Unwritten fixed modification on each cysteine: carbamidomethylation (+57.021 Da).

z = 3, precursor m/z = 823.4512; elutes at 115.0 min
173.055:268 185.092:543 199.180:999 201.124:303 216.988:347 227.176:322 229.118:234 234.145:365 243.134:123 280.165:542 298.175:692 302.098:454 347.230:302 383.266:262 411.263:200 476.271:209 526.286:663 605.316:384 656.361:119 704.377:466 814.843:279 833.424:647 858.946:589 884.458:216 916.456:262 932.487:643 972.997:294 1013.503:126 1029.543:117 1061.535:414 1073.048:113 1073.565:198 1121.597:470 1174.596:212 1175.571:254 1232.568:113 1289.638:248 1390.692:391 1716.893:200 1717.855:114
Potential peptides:
- ILPSIIDPTKTDLEVEVEELSK (prob. 0.99)
Theoretical neutral mass: 2467.3309 Da
Precursor error: +0.4 ppm
Explained intensity: 81%
Bonds covered: 16 of 21
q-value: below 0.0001
Source protein: YbbR-like domain-containing protein (IGS65_001510, A0AAX1K364)
Annotated peaks:
* 234.145 = y2
* 347.230 = y3
* 476.271 = y4
* 605.316 = y5
* 704.377 = y6
* 833.424 = y7
* 932.487 = y8
* 1061.535 = y9
* 1289.638 = y11
* 1390.692 = y12
* 1716.893 = y15
* 858.946 = y15^2
* 916.456 = y16^2
* 972.997 = y17^2
* 1029.543 = y18^2
* 1073.048 = y19^2
* 1121.597 = y20^2
* 227.176 = b2
* 411.263 = b4
* 199.180 = a2
* 383.266 = a4
* 185.092 = int PS
* 201.124 = int SI
* 229.118 = int ID
* 243.134 = int LE
* 280.165 = int LPS-18
* 298.175 = int LPS
* 526.286 = int PSIID
* 656.361 = int PTKTDL

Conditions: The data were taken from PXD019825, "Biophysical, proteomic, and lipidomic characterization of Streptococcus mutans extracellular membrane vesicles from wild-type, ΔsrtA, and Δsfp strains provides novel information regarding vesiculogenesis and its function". This sample is of Streptococcus mutans serotype C origin. The sample: material: cytoplasmic membrane; medium: Terleckyj defined medium; genotype: sfp deletion. Peptides were generated by digestion with trypsin. MS instrument: Q Exactive HF.